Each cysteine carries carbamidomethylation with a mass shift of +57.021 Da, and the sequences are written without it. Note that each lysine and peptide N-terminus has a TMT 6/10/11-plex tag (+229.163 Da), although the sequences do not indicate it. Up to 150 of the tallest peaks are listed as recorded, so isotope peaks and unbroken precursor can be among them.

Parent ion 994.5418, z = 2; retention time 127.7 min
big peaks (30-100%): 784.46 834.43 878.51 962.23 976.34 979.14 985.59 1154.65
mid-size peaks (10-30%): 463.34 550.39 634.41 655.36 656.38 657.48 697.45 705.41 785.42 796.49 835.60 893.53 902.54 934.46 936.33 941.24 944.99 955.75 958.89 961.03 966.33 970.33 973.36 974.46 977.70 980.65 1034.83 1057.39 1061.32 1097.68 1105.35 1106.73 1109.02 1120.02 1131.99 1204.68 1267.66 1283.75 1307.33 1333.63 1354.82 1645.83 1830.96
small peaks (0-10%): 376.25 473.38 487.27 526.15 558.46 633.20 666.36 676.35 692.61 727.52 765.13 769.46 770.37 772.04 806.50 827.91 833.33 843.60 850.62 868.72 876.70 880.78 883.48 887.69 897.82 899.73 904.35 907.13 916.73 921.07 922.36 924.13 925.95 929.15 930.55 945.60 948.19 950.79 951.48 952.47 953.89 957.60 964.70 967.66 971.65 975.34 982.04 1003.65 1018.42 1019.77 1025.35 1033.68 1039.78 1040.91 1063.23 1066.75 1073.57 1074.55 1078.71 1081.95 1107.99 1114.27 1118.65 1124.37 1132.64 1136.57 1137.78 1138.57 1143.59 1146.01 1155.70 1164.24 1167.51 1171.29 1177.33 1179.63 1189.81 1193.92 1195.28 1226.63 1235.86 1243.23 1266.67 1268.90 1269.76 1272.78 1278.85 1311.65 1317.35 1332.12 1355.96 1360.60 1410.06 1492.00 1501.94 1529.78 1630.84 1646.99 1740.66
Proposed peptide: IGSFAEPSSVSFSSK
Match confidence: 0.99
Monoisotopic mass: 1987.0668 Da; Precursor mass error: +1.1 ppm; Intensity explained: 27%; Cleavages seen: 11 of 14; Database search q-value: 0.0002; Source protein: Histone-lysine N-methyltransferase 2A (KMT2A, Q03164); Position in protein: 2348-2362; Organism: Homo sapiens
Peak assignments:
376.25 → y1
463.34 → y2
487.27 → b3
550.39 → y3
634.41 → b4
697.45 → y4
705.41 → b5
784.46 → y5
785.42 → y5 isotope
806.50 → a6
834.43 → b6
835.60 → b6 isotope
883.48 → y6
985.59 → prec-H2O++
1154.65 → y9
1155.70 → y9 isotope
1204.68 → b10
1266.67 → y10-NH3
1283.75 → y10
1354.82 → y11
1355.96 → y11 isotope
1501.94 → y12
1645.83 → y14
1646.99 → y14 isotope

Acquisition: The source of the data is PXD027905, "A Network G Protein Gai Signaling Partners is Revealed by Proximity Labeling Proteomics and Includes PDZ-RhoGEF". Taxon: Homo sapiens. The digesting enzyme was trypsin. Acquisition details: instrument Orbitrap Fusion, fragmentation CID. Fragment tolerance: 0.5 m/z.